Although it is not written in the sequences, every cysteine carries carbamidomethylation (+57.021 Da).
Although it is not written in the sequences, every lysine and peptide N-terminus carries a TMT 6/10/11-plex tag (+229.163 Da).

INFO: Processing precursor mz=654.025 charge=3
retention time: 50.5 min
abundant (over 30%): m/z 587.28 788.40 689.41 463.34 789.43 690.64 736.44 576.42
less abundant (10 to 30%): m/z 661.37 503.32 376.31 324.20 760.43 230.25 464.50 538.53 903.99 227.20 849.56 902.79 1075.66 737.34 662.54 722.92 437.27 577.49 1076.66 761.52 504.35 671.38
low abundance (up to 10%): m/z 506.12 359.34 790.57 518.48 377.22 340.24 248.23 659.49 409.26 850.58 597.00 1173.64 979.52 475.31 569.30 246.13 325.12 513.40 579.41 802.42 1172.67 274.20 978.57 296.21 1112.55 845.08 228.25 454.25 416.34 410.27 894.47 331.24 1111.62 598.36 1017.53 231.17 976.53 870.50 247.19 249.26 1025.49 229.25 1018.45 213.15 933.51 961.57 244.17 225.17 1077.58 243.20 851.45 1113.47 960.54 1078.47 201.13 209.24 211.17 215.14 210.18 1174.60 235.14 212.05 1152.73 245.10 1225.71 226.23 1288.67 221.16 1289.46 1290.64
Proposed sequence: EGSWVPPELCLSK
Certainty: 0.99
Chemical formula: C83[13C]8H144N18[15N]2O25S | Theoretical neutral mass: 1959.0541 Da | Matched intensity: 63% | Backbone bonds with an ion: 12 of 12 | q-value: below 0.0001 | Taxon: Mus musculus | Neutral mass: 1959.053 Da | Order not shown by the fragments: none
Marked peaks: 376.31 y1; 463.34 y2; 576.42 y3; 736.44 y4; 849.56 y5; 978.57 y6; 1075.66 y7; 538.53 y7++; 1172.67 y8; 587.28 y8++; 359.34 b1; 416.34 b2; 503.32 b3; 689.41 b4; 788.40 b5; 1111.62 b8; 961.57 y6-NH3; 671.38 b4-H2O; 331.24 a1; 475.31 a3; 661.37 a4; 760.43 a5; 377.22 y1 iso1; 464.50 y2 iso1; 504.35 b3 iso1; 577.49 y3 iso1; 737.34 y4 iso1; 789.43 b5 iso1; 850.58 y5 iso1; 1076.66 y7 iso1

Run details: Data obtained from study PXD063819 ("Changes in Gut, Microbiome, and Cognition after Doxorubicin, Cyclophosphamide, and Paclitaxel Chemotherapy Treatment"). The sample analysed here came from Mus musculus. Mice were treated with chemotherapy (doxorubicin, cyclophosphamide and paclitaxel) to relate intestinal inflammation, gut microbiome changes and cognitive changes. Proteins were quantified in one TMT multiplex combining treated and control samples, split into basic-pH super-fractions. The protease here was trypsin. Instrument for these spectra: Orbitrap Eclipse. The fragment scans are low resolution (about ±0.5 m/z).